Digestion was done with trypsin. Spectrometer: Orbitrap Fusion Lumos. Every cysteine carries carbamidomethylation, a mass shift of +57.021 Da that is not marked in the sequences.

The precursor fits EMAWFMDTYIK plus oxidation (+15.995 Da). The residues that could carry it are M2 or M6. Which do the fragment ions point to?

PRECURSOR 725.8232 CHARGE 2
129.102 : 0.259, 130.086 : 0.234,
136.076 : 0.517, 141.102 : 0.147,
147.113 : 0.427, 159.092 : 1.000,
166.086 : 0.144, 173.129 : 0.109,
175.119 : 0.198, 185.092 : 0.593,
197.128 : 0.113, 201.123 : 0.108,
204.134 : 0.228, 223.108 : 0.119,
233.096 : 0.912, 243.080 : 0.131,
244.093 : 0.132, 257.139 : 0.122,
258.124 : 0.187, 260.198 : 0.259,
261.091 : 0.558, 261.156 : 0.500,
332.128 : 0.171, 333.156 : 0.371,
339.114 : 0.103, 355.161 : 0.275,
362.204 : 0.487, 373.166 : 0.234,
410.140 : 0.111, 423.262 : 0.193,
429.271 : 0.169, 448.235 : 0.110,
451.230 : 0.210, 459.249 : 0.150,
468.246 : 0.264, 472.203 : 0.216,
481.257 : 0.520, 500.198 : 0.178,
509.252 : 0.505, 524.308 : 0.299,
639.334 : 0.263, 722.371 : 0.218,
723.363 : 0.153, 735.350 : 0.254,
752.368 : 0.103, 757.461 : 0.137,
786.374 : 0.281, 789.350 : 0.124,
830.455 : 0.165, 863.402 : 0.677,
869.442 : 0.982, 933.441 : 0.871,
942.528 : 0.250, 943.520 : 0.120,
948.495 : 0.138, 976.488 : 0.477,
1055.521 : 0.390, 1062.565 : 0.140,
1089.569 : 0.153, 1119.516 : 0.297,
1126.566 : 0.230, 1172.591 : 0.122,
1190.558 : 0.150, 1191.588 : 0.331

It is on M6, making the peptide EMAWFM(+15.99)DTYIK. The ions b2+ at 261.091, y7+ at 933.441 and y8+ at 1119.516 fit M6 and not M2.

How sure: 99%
Peak labels: 129.102 y1-H2O+; 130.086 y1-NH3+; 136.076 immonium Y; 147.113 y1+; 159.092 immonium W; 233.096 a2+; 243.080 b2-H2O+; 260.198 y2+; 261.091 b2+; 332.128 b3+; 410.140 int. FM(+15.99)D; 423.262 y3+; 500.198 b4-H2O+; 524.308 y4+; 639.334 y5+; 722.371 y6-CH4SO+; 786.374 y6+; 869.442 y7-CH4SO+; 933.441 y7+; 1055.521 y8-CH4SO+; 1119.516 y8+; 1126.566 y9-CH4SO+; 1190.558 y9+